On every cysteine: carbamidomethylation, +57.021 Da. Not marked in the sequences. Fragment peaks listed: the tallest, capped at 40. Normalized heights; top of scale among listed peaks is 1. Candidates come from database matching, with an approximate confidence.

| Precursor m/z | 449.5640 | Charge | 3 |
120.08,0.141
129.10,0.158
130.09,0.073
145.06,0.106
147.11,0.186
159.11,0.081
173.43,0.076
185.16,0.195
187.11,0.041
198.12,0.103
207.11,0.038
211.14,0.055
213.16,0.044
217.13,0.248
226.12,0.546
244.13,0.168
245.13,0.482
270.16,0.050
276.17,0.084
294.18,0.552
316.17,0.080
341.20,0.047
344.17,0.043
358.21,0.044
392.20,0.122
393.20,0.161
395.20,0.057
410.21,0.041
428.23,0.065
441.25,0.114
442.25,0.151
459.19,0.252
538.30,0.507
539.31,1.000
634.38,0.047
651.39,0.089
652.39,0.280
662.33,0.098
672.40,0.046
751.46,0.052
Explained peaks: 147.11: y(1) +K; 341.20: y(3) +GH; 428.23: y(4) +S; 662.33: y(6) +SF; 344.17: b(3) +(+26)-M(ox)GI; 459.19: b(4) +D; 129.10: y(1)-H2O; 130.09: y(1)-NH3; 410.21: y(4)-H2O; 395.20: b(4)-CH4SO; 316.17: a(3); 120.08: immonium F
Sequences that fit: {"(+26)-M(ox)GIDLLSFSGHK": 0.70, "other": 0.30}
Observed mass: 1345.670 Da

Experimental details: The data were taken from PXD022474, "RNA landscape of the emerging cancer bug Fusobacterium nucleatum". Source organism: Fusobacterium nucleatum subsp. nucleatum ATCC 23726. Conditions of this sample: strain: ATCC 23726. Digest: trypsin. The peptide ions were fragmented by HCD; the mass spectrometer was Orbitrap Fusion.